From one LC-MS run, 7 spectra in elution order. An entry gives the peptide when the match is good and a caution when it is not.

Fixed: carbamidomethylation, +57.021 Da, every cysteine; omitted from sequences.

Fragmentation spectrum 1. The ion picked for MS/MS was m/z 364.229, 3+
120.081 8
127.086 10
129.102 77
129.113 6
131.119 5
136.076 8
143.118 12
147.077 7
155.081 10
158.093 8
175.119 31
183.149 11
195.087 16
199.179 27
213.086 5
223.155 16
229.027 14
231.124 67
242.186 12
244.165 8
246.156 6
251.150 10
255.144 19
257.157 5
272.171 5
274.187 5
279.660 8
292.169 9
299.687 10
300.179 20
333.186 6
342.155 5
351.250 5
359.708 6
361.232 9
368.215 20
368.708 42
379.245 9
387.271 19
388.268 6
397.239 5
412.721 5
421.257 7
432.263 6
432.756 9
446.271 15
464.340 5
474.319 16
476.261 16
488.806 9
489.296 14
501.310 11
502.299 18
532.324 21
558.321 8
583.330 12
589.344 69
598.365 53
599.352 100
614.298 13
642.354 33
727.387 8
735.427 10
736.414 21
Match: LHKLVVEPR
Assignment confidence: 0.85
Modified residues: none
Share of listed intensity explained: 25%
Identified fragments: R immonium = 129.113, y1-NH3 = 158.093, y1 = 175.119, a2 = 223.155, b2 = 251.150, y2-NH3 = 255.144, y2 = 272.171, y5(2+) = 300.179, a3 = 351.250, b3-H2O = 361.232, b3 = 379.245, b4-H2O = 474.319, y8(2+) = 489.296, y5 = 599.352
Further peaks fit a co-eluting peptide: LLKHPNIVR, 3+, precursor 363.90. Ions: y2 = 274.187, y3 = 387.271, y4 = 501.310, y5 = 598.365, y6 = 735.427

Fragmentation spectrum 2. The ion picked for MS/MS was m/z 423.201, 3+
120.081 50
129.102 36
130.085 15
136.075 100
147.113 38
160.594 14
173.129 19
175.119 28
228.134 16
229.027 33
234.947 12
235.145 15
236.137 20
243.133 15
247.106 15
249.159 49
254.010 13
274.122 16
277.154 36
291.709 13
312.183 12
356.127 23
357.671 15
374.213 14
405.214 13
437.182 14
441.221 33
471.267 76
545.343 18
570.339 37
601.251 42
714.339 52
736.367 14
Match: QYYVLCEHR
Assignment confidence: 0.95
Modified residues: only the fixed ones
Share of listed intensity explained: 34%
Identified fragments: Y immonium = 136.075, y1 = 175.119, b2-H2O = 274.122, y2 = 312.183, y5(2+) = 357.671, b3-H2O = 437.182, y3 = 441.221, y4 = 601.251, y5 = 714.339

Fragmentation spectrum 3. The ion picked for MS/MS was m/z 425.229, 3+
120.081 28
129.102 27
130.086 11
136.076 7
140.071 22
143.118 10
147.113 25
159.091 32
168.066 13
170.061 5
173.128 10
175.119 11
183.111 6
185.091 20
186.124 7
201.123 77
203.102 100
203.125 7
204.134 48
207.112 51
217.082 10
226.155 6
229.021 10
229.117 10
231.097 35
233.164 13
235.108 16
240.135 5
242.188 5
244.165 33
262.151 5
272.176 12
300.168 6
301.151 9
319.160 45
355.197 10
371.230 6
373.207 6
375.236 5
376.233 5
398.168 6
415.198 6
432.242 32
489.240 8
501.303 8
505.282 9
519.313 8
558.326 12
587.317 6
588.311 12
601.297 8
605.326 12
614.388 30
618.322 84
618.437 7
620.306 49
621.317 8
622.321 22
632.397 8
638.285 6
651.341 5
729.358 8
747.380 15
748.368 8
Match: no peptide assigned

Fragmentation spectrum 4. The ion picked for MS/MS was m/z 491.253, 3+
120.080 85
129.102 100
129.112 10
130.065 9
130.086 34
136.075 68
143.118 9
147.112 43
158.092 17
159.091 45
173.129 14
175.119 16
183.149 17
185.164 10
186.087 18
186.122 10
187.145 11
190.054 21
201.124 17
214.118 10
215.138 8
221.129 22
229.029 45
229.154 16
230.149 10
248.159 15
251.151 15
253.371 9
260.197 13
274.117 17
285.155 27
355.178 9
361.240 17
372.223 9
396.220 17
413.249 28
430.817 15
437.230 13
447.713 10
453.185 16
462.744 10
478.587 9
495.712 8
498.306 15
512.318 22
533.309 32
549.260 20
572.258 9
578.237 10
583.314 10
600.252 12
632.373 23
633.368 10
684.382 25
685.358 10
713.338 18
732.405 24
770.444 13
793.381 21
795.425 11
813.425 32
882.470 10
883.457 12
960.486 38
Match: unidentified
Several fragments fit a peptide of similar m/z: KVNAVFEWHITK, 3+, precursor 491.27. Ions: y1 = 147.112, y2 = 248.159, b4 = 413.249, y4 = 498.306, b5 = 512.318, y5 = 684.382, y6 = 813.425

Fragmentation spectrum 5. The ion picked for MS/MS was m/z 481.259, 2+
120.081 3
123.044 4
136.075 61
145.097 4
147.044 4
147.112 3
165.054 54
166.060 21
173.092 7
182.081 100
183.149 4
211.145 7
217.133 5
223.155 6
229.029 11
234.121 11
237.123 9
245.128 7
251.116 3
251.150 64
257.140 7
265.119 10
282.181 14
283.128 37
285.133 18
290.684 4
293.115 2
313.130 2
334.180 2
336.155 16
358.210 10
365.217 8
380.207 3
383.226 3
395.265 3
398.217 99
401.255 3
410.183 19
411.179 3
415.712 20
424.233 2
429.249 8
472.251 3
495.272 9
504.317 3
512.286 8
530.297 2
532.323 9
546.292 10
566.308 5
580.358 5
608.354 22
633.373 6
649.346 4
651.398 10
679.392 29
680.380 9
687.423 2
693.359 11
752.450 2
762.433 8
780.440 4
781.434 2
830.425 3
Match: no reliable match

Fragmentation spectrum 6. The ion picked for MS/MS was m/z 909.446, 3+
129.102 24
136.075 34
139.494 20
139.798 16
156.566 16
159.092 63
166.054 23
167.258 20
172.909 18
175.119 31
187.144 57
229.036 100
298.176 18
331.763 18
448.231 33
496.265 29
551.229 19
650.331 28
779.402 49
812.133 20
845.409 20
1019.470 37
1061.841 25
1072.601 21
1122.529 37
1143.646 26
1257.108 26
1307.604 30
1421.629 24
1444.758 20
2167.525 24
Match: no confident match

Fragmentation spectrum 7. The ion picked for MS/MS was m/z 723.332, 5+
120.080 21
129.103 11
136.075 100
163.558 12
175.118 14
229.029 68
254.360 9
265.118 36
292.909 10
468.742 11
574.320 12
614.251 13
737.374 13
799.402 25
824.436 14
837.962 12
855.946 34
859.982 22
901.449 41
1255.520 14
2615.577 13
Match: unassigned

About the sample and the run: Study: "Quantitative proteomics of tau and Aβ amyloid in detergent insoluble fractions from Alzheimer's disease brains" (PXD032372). The specimen is from Homo sapiens. Recorded for this sample: material: frontal cortex; clinical group: Alzheimer's disease. Digestion enzyme: trypsin. Fragmentation: HCD; instrument: Orbitrap Eclipse.